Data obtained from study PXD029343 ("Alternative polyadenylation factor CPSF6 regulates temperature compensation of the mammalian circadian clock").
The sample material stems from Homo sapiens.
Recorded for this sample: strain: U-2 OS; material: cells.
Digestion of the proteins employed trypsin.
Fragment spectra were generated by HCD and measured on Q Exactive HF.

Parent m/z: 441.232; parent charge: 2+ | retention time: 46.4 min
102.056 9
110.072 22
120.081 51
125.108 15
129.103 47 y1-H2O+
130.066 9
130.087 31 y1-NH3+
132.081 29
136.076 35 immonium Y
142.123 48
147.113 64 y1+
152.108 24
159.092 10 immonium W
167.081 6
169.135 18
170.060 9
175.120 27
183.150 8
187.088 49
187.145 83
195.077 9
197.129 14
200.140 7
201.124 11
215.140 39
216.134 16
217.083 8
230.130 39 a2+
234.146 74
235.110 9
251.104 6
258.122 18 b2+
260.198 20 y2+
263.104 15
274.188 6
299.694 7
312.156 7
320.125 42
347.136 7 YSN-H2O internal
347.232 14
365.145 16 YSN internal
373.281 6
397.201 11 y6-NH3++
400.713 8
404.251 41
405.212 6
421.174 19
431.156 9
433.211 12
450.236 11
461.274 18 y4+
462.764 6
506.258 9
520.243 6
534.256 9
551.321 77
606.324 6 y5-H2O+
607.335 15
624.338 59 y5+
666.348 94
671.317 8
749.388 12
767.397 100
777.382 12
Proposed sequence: AWYSNIK [strong]
Mods: none
Chemical formula: C42H60N10O11
Calculated monoisotopic mass: 880.4443 Da
Explained intensity: 25%
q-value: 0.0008
From protein: TBC1 domain family member 5 (TBC1D5, Q92609)
Species: Homo sapiens
Measured neutral mass: 880.449 Da
Residues whose order the peaks leave open: A1-W2, S4-N5